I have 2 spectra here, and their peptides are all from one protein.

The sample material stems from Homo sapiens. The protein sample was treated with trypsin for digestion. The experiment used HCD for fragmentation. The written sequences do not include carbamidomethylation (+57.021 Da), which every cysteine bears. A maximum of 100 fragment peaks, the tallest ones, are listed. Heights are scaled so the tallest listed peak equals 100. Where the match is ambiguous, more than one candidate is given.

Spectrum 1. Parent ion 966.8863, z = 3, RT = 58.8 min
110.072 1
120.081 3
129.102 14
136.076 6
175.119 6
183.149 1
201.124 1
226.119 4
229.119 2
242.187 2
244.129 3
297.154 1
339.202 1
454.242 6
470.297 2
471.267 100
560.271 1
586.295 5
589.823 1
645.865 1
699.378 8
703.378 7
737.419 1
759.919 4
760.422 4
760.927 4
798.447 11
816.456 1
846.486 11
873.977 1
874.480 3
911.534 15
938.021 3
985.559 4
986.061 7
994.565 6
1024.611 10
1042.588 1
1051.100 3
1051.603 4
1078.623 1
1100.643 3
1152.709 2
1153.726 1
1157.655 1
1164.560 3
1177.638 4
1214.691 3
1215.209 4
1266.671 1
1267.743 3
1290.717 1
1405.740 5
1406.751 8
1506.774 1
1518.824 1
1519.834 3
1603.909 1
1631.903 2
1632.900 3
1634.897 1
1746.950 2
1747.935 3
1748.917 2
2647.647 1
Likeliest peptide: LKAYVRDPYALDLIDKLLVLDPAQR
Est. probability: 0.98
Annotation:
* 136.076 = immonium Y
* 175.119 = y1
* 201.124 = internal LD-CO
* 229.119 = internal LD
* 242.187 = b2
* 244.129 = internal DK
* 297.154 = internal PAQ
* 454.242 = y4-NH3
* 470.297 = internal LIDK
* 471.267 = y4
* 560.271 = internal PYALD
* 586.295 = y5
* 645.865 = b11²⁺
* 699.378 = y6
* 703.378 = b12²⁺
* 759.919 = b13²⁺
* 760.422 = b13²⁺ iso1
* 760.927 = b13²⁺ iso2
* 798.447 = y7
* 816.456 = b14²⁺
* 846.486 = b7
* 873.977 = b15²⁺
* 911.534 = y8
* 938.021 = b16²⁺
* 985.559 = b17-H2O²⁺
* 986.061 = b17-NH3²⁺
* 994.565 = b17²⁺
* 1024.611 = y9
* 1042.588 = b18-NH3²⁺
* 1051.100 = b18²⁺
* 1051.603 = b18²⁺ iso1
* 1100.643 = b19²⁺
* 1152.709 = y10
* 1177.638 = b10
* 1214.691 = b21²⁺
* 1267.743 = y11
* 1290.717 = b11
* 1405.740 = b12
* 1406.751 = b12 iso1
* 1518.824 = b13
* 1631.903 = b14
* 1632.900 = b14 iso1
* 1746.950 = b15

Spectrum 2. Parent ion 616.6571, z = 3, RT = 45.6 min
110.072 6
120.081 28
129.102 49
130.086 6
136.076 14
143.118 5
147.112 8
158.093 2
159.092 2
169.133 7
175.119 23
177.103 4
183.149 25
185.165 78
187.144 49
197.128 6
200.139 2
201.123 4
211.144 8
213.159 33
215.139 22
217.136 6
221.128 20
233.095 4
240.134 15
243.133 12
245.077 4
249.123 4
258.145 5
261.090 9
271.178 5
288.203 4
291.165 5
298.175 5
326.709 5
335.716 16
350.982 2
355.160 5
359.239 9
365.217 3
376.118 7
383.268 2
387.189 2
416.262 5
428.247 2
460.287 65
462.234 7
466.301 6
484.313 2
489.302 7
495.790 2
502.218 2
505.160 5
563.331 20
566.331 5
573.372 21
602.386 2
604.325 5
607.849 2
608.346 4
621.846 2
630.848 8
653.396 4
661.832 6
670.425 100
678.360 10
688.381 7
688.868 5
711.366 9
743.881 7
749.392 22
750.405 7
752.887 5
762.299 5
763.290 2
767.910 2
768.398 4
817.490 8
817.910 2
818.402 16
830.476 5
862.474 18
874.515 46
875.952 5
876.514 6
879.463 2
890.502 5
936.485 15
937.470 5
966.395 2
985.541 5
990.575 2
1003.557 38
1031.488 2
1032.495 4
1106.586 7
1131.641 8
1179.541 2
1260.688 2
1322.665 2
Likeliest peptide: VLMEN(deam)EKEGFPITALR
Est. probability: 0.99
Annotation:
* 120.081 = immonium F
* 158.093 = y1-NH3
* 175.119 = y1
* 183.149 = internal PI-CO
* 185.165 = a2
* 187.144 = internal IT-CO
* 197.128 = internal IT-H2O
* 211.144 = internal PI
* 213.159 = b2
* 215.139 = internal IT
* 233.095 = internal ME-CO
* 240.134 = internal EK-H2O
* 245.077 = internal EN(deam)
* 258.145 = internal EK
* 261.090 = internal ME
* 271.178 = y2-NH3
* 288.203 = y2
* 326.709 = y6-H2O²⁺
* 335.716 = y6²⁺
* 359.239 = y3
* 376.118 = internal MEN(deam)
* 387.189 = internal EKE
* 460.287 = y4
* 462.234 = internal KEGF
* 502.218 = internal EN(deam)EK
* 505.160 = internal MEN(deam)E
* 566.331 = y10²⁺
* 573.372 = y5
* 621.846 = y11-H2O²⁺
* 630.848 = y11²⁺
* 653.396 = y6-NH3
* 670.425 = y6
* 743.881 = y13-H2O²⁺
* 752.887 = y13²⁺
* 817.490 = y7
* 818.402 = y14²⁺
* 874.515 = y8
* 985.541 = y9-H2O
* 1003.557 = y9
* 1131.641 = y10
* 1260.688 = y11

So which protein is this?
Cyclin-dependent kinase 9 (CDK9, P50750).

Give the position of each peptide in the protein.
VLMENEKEGFPITALR (50-65), LKAYVRDPYALDLIDKLLVLDPAQR (279-303).

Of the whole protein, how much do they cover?
They account for 41 of the protein's 372 residues (11%).